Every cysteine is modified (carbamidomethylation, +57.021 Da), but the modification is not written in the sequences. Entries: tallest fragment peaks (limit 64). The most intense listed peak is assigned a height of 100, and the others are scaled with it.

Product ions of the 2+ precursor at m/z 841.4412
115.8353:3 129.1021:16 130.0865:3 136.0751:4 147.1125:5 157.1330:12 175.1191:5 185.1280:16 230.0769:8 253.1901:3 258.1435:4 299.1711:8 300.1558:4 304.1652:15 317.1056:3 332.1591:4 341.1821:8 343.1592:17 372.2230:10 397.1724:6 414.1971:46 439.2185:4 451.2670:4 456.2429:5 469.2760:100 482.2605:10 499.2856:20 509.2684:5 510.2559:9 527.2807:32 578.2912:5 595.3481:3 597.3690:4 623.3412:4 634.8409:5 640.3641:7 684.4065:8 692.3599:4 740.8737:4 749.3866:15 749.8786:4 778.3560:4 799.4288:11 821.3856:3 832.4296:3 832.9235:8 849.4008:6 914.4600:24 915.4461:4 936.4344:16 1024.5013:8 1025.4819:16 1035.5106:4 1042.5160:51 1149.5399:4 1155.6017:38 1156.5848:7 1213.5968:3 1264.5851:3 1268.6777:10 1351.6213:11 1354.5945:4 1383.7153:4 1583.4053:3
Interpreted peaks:
y1 147.11
y3 372.22
y4 469.28
y5 597.37
y6 684.41
y7 799.43
y8 914.46
y9 1042.52
y10 1155.60
y11 1268.68
y11^2 634.84
y12 1383.72
y12^2 692.36
y13^2 749.39
b2 185.13
b3 299.17
b4 414.20
b5 527.28
b6 640.36
b11 1213.60
y1-18 129.10
y1-17 130.09
y2-17 258.14
y4-18 451.27
y9-18 1024.50
y9-17 1025.48
y13-17^2 740.87
b4-17 397.17
b5-18 509.27
b5-17 510.26
b6-17 623.34
a2 157.13
a5 499.29
precursor-18^2 832.43
precursor-17^2 832.92
int. ND 230.08
int. LND 343.16
int. LNDL 456.24
Top hit: ALNDLIQDDSKPPQK
Match confidence: secure
Modifications: none
Bond coverage: 12 of 14
Observed mass: 1680.868 Da
Order not shown by the fragments: A1-L2, P13-Q14

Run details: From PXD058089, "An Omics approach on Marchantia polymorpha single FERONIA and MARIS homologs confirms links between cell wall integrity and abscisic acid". Taxonomy: Marchantia polymorpha. Experimental condition: run type: fraction series; material: thallus with rhizoids; pooled conditions: Tak-1, Tak-2, Mpfer-1, Mpmri-1; extract: strong cation exchange fractionation; fraction: SCX fraction 6. Proteins were proteolysed with trypsin. Instrument = Q Exactive Plus; fragmentation = HCD.